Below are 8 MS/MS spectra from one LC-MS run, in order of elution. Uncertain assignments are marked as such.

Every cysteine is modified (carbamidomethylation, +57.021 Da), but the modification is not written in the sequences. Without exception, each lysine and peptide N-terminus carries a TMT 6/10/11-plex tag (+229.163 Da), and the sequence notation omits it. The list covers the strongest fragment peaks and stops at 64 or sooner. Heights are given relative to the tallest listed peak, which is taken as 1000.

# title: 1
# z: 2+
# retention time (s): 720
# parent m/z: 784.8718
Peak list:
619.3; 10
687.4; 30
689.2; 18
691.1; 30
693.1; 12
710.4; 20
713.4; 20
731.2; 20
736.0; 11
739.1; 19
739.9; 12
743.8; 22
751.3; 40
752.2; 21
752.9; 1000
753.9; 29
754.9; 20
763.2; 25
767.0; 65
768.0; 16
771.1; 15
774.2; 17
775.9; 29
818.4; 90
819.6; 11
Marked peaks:
- y8, 818.4
- b4, 751.3
- b4 M+1, 752.2
Match: M(+15.99)QMDGNVSGTQR, low or MQM(+15.99)DGNVSGTQR, very low
These differ only in where the modification sits.

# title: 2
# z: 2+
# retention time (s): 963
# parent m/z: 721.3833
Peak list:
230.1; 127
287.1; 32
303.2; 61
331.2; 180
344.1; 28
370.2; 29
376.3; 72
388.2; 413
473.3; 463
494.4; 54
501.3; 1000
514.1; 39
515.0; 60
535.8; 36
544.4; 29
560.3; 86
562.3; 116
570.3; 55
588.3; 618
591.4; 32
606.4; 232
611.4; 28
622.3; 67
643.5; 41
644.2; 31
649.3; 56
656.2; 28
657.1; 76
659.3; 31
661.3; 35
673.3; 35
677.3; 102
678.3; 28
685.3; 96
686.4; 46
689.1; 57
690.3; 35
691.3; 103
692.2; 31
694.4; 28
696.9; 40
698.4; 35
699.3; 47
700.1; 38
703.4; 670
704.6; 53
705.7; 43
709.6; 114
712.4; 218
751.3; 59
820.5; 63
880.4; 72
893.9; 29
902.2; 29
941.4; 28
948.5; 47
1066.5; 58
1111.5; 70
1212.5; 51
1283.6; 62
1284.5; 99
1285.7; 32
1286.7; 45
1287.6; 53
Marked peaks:
- y1 +K, 376.3
- y3 +GE, 562.3
- y4 +E, 691.3
- y5 +E, 820.5
- y6 +Q, 948.5
- y7 +Y, 1111.5
- b1 +T, 331.2
- b2 +Y, 494.4
- b3 +Q, 622.3
- b4 +E, 751.3
- b5 +E, 880.4
- b7 +GE, 1066.5
- y3-H2O, 544.4
- y4-H2O, 673.3
- a1, 303.2
- precursor-H2O²⁺, 712.4
- y4 M+1, 692.2
Match: TYQEEGEK, fairly high
Chemical formula: C57[13C]8H102N12[15N]2O22 | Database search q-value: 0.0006 | Protein match: Paraneoplastic antigen Ma2 (PNMA2, Q9UL42)

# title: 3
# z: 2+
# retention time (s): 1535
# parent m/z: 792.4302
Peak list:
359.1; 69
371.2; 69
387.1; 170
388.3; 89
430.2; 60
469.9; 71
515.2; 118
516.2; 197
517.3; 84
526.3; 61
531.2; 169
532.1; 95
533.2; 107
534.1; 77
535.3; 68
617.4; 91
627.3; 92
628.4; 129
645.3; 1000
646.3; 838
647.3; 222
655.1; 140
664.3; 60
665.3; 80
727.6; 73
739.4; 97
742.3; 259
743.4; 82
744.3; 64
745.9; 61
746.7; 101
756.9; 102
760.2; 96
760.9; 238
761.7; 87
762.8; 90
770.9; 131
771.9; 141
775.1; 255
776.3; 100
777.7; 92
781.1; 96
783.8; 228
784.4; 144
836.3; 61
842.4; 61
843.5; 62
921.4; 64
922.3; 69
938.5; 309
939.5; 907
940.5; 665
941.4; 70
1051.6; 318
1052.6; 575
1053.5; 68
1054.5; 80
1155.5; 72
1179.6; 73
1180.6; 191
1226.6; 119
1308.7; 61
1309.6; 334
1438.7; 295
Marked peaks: no ion series assigned
Match: no confident match

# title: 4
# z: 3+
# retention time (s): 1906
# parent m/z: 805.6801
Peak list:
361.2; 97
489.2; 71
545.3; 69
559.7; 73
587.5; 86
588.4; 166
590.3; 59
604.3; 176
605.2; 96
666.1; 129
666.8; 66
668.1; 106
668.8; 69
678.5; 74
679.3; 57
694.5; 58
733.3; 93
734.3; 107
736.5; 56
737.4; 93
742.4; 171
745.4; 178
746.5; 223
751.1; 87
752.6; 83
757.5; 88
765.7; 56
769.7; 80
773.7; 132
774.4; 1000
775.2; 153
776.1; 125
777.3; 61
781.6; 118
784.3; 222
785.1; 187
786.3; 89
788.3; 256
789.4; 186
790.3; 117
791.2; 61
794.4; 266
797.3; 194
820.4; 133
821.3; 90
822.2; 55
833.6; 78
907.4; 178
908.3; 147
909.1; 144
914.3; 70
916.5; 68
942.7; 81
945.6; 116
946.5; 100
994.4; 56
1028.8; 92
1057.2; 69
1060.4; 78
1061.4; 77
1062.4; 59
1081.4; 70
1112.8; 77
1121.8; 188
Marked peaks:
- y3 +GER, 361.2
- y4 +Q, 489.2
- y5 +D, 604.3
- y6 +E, 733.3
- y7 +S, 820.4
- y8 +S, 907.4
- y9 +S, 994.4
- y10 +S, 1081.4
- y13²⁺ +GGC, 678.5
- b3 +SPM, 545.3
- b5 +AE, 745.4
- b7 +SL, 945.6
- b8 +D, 1060.4
- b11²⁺ +GGC, 668.1
- y7 M+1, 821.3
Match: SPMAESLDGGCSSSSEDQGER, fairly high
Chemical formula: C90[13C]4H152N27[15N]O42S2 | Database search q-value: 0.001 | Protein match: Transcription factor 20 (TCF20, Q9UGU0)

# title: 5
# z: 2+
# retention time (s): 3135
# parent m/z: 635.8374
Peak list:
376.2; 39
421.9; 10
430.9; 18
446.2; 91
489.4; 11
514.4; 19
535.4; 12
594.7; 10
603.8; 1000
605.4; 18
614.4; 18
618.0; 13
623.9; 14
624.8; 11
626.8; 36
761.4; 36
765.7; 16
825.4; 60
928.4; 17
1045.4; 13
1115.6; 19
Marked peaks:
- y4, 446.2
- b5, 825.4
- precursor-H2O²⁺, 626.8
Match: LGYM(+15.99)DLASR, fairly high
Chemical formula: C52[13C]4H92N13[15N]O17S | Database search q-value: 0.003 | Protein match: Leucyl-cystinyl aminopeptidase (LNPEP, Q9UIQ6)

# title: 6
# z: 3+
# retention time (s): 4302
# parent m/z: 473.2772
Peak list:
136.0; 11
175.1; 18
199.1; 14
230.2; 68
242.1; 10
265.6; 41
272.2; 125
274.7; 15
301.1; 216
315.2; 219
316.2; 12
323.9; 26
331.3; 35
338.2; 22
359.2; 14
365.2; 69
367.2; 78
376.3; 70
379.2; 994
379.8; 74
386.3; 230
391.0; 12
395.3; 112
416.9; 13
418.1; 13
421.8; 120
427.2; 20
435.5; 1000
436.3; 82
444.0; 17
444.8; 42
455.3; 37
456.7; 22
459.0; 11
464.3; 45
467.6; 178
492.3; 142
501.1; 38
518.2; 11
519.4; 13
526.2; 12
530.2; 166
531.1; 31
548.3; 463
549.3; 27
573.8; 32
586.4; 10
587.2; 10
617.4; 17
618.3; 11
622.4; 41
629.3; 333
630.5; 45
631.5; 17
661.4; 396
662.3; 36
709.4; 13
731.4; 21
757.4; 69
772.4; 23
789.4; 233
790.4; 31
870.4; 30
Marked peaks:
- y2 +PR, 272.2
- y4 +LY, 548.3
- y5 +L, 661.4
- y5²⁺, 331.3
- y6 +Q, 789.4
- y6²⁺, 395.3
- y7²⁺ +V, 444.8
- b1 +H, 367.2
- b2 +Y, 530.2
- b3 +V, 629.3
- b3²⁺, 315.2
- b4 +Q, 757.4
- b4²⁺, 379.2
- b5 +L, 870.4
- b5²⁺, 435.5
- b6²⁺ +L, 492.3
- b7²⁺ +Y, 573.8
- b8²⁺ +P, 622.4
- y6-NH3, 772.4
- y6-H2O²⁺, 386.3
- precursor-H2O³⁺, 467.6
- b2 M+1, 531.1
- y4 M+1, 549.3
- b3 M+1, 630.5
- y5 M+1, 662.3
- y6 M+1, 790.4
Match: HYVQLLYPR, high
Chemical formula: C65[13C]4H105N16[15N]O15 | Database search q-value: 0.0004 | Protein match: BEN domain-containing protein 3 (BEND3, Q5T5X7)

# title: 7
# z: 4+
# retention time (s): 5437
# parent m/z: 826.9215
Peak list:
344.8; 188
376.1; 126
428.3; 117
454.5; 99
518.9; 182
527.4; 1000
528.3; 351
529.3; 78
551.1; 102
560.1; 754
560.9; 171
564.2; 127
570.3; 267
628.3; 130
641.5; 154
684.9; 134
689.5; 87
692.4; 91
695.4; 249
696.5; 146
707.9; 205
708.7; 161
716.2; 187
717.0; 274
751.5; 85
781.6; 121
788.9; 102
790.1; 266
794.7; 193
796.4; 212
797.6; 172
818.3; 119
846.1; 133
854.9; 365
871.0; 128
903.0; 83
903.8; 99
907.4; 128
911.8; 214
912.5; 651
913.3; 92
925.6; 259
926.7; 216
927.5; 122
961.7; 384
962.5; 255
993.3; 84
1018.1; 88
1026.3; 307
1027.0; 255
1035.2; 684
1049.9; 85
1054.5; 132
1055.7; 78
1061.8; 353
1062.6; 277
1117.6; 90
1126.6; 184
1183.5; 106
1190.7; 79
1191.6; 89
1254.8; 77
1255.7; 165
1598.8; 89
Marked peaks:
- y3²⁺ +RRK, 344.8
- y7²⁺, 560.1
- y11²⁺, 790.1
- y12³⁺ +E, 570.3
- y13²⁺ +D, 911.8
- y14²⁺ +V, 961.7
- y14³⁺, 641.5
- y15²⁺ +E, 1026.3
- y16²⁺ +A, 1061.8
- y18²⁺ +EE, 1190.7
- y20³⁺ +TE, 871.0
- b2 +VV, 428.3
- b3 +V, 527.4
- b5 +PA, 695.4
- b6 +T, 796.4
- b7 +E, 925.6
- b8 +E, 1054.5
- b9 +E, 1183.5
- b10 +A, 1254.8
- y13-H2O²⁺, 903.0
- y12²⁺ or b14-H2O²⁺, 854.9
- b3 M+1, 528.3
- b5 M+1, 696.5
- b8 M+1, 1055.7
Match: VVVPATEEEAEVDEFPTDGEEDRRK, high
Chemical formula: C136[13C]8H228N34[15N]2O52 | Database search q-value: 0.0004 | Protein match: Isoform 2 of Pescadillo homolog (PES1, O00541-2)

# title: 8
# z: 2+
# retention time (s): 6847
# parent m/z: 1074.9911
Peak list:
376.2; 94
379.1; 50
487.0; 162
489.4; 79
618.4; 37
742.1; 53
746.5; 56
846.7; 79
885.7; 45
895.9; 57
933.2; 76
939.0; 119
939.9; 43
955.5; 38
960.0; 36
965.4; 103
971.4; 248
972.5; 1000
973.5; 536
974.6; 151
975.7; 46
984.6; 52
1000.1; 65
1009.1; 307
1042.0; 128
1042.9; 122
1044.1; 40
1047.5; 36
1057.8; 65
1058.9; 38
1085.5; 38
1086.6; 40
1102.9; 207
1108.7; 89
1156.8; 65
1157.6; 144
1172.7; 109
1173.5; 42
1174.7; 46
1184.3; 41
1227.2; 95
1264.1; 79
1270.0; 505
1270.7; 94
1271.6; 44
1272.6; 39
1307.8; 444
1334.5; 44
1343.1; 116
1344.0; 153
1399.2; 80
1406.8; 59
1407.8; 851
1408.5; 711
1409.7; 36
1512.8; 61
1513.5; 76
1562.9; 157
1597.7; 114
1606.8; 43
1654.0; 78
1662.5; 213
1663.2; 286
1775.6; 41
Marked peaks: no ion series assigned
Match: no confident match

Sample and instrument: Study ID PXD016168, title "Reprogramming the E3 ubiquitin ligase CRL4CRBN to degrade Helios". The analysed material came from Homo sapiens. Sample conditions: run type: fraction series; strain: Jurkat; material: cells; health: T-cell acute lymphoblastic leukemia cell line; time: 4 hours; tmt channels: vehicle (DMSO) x3, ALV1 1 µM, ALV2 1 µM; fraction: 2. Digestion enzyme: trypsin. Instrument = Orbitrap Fusion Lumos; fragmentation = CID. MS2 resolution: low (0.5 m/z tolerance).